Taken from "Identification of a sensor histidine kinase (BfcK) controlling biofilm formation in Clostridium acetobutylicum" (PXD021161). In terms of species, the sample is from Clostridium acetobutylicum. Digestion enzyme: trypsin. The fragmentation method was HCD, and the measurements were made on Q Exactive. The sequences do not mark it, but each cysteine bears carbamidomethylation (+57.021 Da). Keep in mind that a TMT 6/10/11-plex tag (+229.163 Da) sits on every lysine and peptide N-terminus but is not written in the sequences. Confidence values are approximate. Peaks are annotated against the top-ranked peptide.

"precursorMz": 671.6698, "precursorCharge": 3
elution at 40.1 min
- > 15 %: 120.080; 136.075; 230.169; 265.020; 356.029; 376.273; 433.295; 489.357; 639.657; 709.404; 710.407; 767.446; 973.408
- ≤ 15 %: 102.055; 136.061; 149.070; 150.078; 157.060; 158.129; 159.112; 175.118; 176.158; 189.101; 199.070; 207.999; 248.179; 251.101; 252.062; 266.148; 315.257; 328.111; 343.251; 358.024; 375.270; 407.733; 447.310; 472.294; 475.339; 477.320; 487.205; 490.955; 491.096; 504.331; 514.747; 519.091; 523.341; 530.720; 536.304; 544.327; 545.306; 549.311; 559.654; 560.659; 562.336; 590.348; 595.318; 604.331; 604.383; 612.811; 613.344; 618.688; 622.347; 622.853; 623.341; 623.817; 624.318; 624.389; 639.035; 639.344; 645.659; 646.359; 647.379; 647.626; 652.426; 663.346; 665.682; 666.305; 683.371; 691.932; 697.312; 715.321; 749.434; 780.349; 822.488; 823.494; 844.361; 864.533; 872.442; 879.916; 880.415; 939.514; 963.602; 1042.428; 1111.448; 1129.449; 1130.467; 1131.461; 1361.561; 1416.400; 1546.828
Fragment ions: y1 = 376.273 | y2 = 489.357 | y3 = 652.426 | y4 = 767.446 | b1 = 343.251 | b2 = 472.294 | b3 = 715.321 | b4 = 844.361 | b5 = 973.408 | b9 = 1361.561 | y4-H2O = 749.434 | b3-H2O = 697.312 | b6-H2O = 1042.428 | b7-H2O = 1129.449 | a1 = 315.257 | imm(E) = 102.055 | imm(Y) = 136.075 | intact tag = 230.169
Proposed peptide: IEY[Phospho]EESSVDYIK
P(correct): 0.99
PTMs: phosphorylation on Y3; Formula: C82[13C]8H140N15[15N]2O32P; Monoisotopic mass: 2011.9797 Da; Explained intensity: 36%; Bond coverage: 9 of 11; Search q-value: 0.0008; Protein: Predicted aldo/keto reductase, YTBE/YVGN B.subtilis ortholog (CA_C1958, Q97HQ1)